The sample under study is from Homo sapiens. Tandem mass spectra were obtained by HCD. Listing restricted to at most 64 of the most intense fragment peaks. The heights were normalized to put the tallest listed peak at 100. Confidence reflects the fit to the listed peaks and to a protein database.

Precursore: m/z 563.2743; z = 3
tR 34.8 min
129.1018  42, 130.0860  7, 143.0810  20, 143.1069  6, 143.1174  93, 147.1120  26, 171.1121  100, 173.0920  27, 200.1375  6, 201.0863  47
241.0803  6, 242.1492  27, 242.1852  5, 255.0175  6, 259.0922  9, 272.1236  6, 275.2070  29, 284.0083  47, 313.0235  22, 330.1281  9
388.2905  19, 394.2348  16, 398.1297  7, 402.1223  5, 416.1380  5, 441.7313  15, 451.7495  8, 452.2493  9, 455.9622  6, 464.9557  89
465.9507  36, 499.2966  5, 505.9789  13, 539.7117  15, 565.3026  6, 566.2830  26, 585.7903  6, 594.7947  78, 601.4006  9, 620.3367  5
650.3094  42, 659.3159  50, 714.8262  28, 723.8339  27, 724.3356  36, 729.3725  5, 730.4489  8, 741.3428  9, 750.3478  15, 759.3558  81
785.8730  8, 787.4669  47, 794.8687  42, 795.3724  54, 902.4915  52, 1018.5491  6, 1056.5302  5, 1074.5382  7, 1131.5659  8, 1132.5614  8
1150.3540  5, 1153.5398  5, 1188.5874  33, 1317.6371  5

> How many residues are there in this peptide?
17 residues.

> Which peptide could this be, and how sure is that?
VAAEEGGGDN(+0.98)GENVLKK
Probability: 99%
Runners-up: none

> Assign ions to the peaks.
147.1120 = y1 | 275.2070 = y2 | 388.2905 = y3 | 601.4006 = y5 | 730.4489 = y6 | 787.4669 = y7 | 394.2348 = y7^2 | 902.4915 = y8 | 451.7495 = y8^2 | 1074.5382 = y10 | 1131.5659 = y11 | 566.2830 = y11^2 | 1188.5874 = y12 | 594.7947 = y12^2 | 659.3159 = y13^2 | 723.8339 = y14^2 | 759.3558 = y15^2 | 794.8687 = y16^2 | 171.1121 = b2 | 242.1492 = b3 | 129.1018 = y1-H2O | 130.0860 = y1-NH3 | 1056.5302 = y10-H2O | 585.7903 = y12-H2O^2 | 650.3094 = y13-H2O^2 | 714.8262 = y14-H2O^2 | 750.3478 = y15-H2O^2 | 785.8730 = y16-H2O^2 | 143.1174 = a2 | 143.0810 = int. AA | 173.0920 = int. AE-CO | 201.0863 = int. AE | 241.0803 = int. EE-H2O | 242.1852 = int. LK | 259.0922 = int. EE | 272.1236 = int. AAE | 330.1281 = int. AEE | 416.1380 = int. N(+0.98)GEN | 724.3356 = y14^2+i | 795.3724 = y16^2+i | 1132.5614 = y11+i

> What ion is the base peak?
The signal at m/z 171.1121 is annotated b2: the first 2 residues (VA), charge 1+.

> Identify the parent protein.
Serine/threonine-protein kinase ULK4 (ULK4, Q96C45), residues 157 to 173.

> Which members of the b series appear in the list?
b2 and b3.

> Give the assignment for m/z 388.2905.
For m/z 388.2905, the assignment is y3: the last 3 residues (LKK), charge 1+.